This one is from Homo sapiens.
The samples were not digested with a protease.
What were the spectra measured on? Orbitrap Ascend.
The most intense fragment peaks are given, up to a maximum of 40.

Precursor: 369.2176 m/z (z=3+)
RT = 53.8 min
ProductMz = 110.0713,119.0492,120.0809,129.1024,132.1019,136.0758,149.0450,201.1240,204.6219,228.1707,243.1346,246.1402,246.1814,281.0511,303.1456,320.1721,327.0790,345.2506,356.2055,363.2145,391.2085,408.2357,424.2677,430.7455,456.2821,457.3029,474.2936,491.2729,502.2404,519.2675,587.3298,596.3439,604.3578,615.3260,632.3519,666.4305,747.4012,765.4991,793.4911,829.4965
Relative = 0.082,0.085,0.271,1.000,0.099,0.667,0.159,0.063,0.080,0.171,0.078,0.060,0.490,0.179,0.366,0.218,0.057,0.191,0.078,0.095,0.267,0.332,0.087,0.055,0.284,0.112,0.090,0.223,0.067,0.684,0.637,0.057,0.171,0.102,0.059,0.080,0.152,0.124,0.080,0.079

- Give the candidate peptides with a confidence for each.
  YRAQLEVKV
Estimated confidence: near certain, 99%
Not ruled out: none found

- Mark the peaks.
  y_2 (246.18), y_3 (345.25), y_4 (474.29), b_2 (320.17), b_3 (391.21), b_4 (519.27), b_5 (632.35), y_2-H2O (228.17), y_4-H2O (456.28), b_2-NH3 (303.15), b_4-NH3 (502.24), b_5-NH3 (615.33), a_4 (491.27), a_5 (604.36), prec-H2O^3 (363.21), internal-LE (243.13), internal-RAQ (356.21), Imm-Y (136.08)

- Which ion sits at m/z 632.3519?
  m/z 632.3519 is assigned as b_5, that is, the first 5 residues (YRAQL), charge 1+.

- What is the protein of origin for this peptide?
  Pleckstrin homology domain-containing family O member 2 (PLEKHO2, Q8TD55), residues 410 to 418.

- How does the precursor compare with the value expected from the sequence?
  The deviation from the calculated m/z of 369.2170 is +1.6 ppm.